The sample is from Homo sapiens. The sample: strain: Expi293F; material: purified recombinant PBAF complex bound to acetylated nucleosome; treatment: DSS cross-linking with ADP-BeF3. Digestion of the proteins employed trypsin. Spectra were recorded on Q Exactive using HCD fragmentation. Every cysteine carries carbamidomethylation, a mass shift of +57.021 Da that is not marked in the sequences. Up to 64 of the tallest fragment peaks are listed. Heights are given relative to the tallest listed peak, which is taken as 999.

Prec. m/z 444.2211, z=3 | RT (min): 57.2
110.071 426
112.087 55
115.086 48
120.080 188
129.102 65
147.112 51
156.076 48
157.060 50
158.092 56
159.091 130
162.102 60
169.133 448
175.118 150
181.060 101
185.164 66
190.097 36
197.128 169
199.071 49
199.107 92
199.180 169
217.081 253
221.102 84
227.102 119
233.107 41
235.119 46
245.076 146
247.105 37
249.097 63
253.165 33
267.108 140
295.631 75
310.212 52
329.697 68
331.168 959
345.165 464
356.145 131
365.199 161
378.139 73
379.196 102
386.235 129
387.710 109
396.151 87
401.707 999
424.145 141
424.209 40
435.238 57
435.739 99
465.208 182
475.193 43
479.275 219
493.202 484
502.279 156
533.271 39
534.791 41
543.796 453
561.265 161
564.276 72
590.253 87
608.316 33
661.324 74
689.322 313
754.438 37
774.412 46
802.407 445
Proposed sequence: DEEWLRPVMR, 99%
Mods: none
Theoretical neutral mass: 1329.6500 Da
Error: -6.4 ppm
Explained intensity: 19%
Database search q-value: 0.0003
Specificity: one end was not made by the enzyme
Residues whose order the peaks leave open: P7-M9
Annotated peaks: 112.087 -> imm. R-NH3; 158.092 -> y1-NH3; 159.091 -> imm. W; 175.118 -> y1; 217.081 -> a2; 245.076 -> b2; 329.697 -> y5++; 386.235 -> y6++; 479.275 -> y7++; 502.279 -> y4; 534.791 -> y8-H2O++; 543.796 -> y8++; 608.316 -> y9++; 754.438 -> y6-NH3